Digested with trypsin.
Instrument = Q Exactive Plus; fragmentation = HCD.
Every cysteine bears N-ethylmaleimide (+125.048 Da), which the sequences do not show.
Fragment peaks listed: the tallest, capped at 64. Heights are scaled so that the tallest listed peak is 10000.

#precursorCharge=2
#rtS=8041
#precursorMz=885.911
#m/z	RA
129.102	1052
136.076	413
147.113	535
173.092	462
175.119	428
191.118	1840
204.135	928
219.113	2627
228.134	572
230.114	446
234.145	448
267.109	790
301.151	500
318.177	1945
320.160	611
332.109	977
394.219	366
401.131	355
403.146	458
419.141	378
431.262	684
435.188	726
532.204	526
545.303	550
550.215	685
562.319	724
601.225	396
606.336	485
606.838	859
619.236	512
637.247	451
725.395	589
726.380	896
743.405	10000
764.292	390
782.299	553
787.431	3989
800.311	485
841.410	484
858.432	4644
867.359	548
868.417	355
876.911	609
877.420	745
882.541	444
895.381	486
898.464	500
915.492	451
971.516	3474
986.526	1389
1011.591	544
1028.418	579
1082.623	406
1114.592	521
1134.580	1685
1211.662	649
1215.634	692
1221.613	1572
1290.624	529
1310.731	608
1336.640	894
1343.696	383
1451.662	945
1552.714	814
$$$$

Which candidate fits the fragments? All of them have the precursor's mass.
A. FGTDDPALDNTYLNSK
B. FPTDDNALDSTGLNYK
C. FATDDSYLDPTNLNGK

Choice C, FATDDSYLDPTNLNGK. Matched ions (b and y): 3 for A, 1 for B and 20 for C.

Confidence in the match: confident, 99%
Fragment ions: {"129.102": "y1-H2O", "136.076": "immonium Y", "147.113": "y1", "173.092": "int AT", "191.118": "a2", "204.135": "y2", "219.113": "b2", "228.134": "int NL", "301.151": "y3-NH3", "318.177": "y3", "320.160": "b3", "332.109": "int TDD", "403.146": "int ATDD", "419.141": "int TDDS", "431.262": "y4", "435.188": "b4", "532.204": "b5-H2O", "545.303": "y5", "550.215": "b5", "619.236": "b6-H2O", "637.247": "b6", "725.395": "y7-H2O", "726.380": "y7-NH3", "743.405": "y7", "782.299": "b7-H2O", "800.311": "b7", "841.410": "y8-NH3", "858.432": "y8", "876.911": "prec-H2O(2+)", "877.420": "prec-H2O(2+) 13C", "895.381": "b8-H2O", "971.516": "y9", "1028.418": "b9", "1134.580": "y10", "1221.613": "y11", "1336.640": "y12", "1451.662": "y13", "1552.714": "y14"}